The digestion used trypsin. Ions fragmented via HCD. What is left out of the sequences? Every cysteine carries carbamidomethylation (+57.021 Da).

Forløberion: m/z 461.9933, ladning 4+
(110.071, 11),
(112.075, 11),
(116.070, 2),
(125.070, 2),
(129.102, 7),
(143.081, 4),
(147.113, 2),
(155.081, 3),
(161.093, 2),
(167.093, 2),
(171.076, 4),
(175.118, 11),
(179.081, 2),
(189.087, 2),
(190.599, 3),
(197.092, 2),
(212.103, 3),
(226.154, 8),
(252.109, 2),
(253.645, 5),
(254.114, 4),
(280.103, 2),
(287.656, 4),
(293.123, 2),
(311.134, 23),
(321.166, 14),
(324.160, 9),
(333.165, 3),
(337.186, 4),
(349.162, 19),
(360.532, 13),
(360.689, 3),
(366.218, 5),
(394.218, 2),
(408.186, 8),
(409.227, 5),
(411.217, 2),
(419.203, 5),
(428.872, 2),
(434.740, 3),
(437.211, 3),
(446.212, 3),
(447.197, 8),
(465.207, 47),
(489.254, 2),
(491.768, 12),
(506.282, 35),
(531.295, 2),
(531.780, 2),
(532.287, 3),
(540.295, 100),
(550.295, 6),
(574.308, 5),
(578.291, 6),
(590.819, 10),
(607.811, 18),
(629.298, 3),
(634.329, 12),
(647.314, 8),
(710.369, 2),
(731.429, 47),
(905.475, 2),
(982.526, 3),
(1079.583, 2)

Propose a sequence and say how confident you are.
[Acetyl]-PGGGPGLSTPGGHPKPPHR - 99%

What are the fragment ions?
110.071 imm H, 112.075 a1, 155.081 internal GP, 161.093 internal ST-CO, 171.076 internal ST-H2O, 175.118 y1, 179.081 b2-H2O, 189.087 internal ST, 197.092 b2, 212.103 internal GGP, 226.154 internal PK, 252.109 internal GGH, 253.645 y4++, 254.114 b3, 293.123 b4-H2O, 311.134 b4, 349.162 internal PGGH, 360.532 y10+++, 366.218 y6++, 394.218 y11+++, 408.186 b5, 409.227 y3, 437.211 a6, 446.212 internal PGGHP, 447.197 b6-H2O, 465.207 b6, 489.254 y4-NH3, 491.768 y9++, 506.282 y4, 531.780 y10-NH3++, 540.295 y10++, 550.295 y17+++, 574.308 internal PGGHPK, 578.291 b7, 590.819 y11++, 634.329 y12++, 647.314 b8-H2O, 731.429 y6, 982.526 y9, 1079.583 y10

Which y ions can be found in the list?
y1, y3, y4, y6, y9, y10, y11, y12 and y17.

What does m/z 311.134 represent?
You are looking at b4 at m/z 311.134, which corresponds to the first 4 residues (PGGG), charge 1+.

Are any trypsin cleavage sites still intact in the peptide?
Zero missed sites.